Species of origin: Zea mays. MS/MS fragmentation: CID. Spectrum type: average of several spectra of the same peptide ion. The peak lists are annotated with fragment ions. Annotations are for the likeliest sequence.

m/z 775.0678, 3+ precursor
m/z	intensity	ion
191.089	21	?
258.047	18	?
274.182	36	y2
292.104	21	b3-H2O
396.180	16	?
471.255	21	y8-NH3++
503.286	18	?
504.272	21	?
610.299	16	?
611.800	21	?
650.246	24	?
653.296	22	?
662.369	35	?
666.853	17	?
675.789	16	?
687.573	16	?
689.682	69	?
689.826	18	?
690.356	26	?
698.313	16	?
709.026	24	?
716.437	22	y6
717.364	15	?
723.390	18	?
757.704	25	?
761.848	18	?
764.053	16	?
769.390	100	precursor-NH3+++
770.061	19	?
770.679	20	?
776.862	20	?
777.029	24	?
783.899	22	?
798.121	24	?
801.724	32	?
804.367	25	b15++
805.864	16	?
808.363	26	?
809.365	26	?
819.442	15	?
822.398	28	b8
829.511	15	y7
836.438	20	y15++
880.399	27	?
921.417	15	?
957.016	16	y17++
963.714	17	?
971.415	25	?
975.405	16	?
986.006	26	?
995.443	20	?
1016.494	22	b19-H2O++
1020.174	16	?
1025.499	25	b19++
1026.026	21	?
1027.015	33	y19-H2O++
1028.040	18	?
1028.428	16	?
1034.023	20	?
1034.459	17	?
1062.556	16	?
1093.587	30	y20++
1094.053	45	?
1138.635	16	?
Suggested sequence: HDGTQIAVGNKEDELTILDVR [90%]
Modified residues: none; Monoisotopic mass: 2322.1816 Da; Bonds covered: 7 of 20